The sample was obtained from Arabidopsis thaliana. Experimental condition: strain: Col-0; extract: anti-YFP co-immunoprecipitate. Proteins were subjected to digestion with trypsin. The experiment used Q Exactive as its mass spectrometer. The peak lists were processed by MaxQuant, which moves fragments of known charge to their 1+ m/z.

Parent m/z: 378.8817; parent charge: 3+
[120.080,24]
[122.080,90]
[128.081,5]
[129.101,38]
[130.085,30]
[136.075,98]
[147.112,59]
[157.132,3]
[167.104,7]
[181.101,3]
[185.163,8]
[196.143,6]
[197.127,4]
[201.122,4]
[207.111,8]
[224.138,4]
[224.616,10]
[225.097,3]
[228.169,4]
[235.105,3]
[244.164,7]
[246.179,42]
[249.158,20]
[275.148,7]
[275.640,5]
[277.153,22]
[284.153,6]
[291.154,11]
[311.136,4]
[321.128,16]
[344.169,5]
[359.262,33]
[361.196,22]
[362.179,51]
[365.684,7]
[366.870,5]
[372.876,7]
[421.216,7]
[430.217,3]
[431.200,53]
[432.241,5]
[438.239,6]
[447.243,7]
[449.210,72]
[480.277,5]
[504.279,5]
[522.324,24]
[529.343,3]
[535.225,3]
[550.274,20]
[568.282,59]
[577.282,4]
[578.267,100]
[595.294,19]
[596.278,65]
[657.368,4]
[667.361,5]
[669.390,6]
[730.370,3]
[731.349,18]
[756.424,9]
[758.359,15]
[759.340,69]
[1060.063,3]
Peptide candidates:
1. QIHSFYLVK | confident
Modifications: none
Formula: C55H83N13O13
Calculated monoisotopic mass: 1133.6233 Da
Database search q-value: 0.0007
Measured neutral mass: 1133.623 Da
Ion assignments: 147.112: y1 | 246.179: y2 | 359.262: y3 | 522.324: y4 | 669.390: y5 | 756.424: y6 | 447.243: y7(2+) | 129.101: y1-18 | 130.085: y1-17 | 228.169: y2-18 | 438.239: y7-18(2+) | 224.138: b2-18 | 361.196: b3-18 | 362.179: b3-17 | 181.101: b3-18(2+) | 449.210: b4-17 | 224.616: b4-18(2+) | 595.294: b5-18 | 596.278: b5-17 | 758.359: b6-18 | 759.340: b6-17 | 372.876: p-18(3+) | 207.111: internal SF-28 | 225.097: internal HS | 235.105: internal SF | 249.158: internal YL-28 | 277.153: internal YL | 311.136: internal FY | 535.225: internal HSFY | 120.080: immonium F | 136.075: immonium Y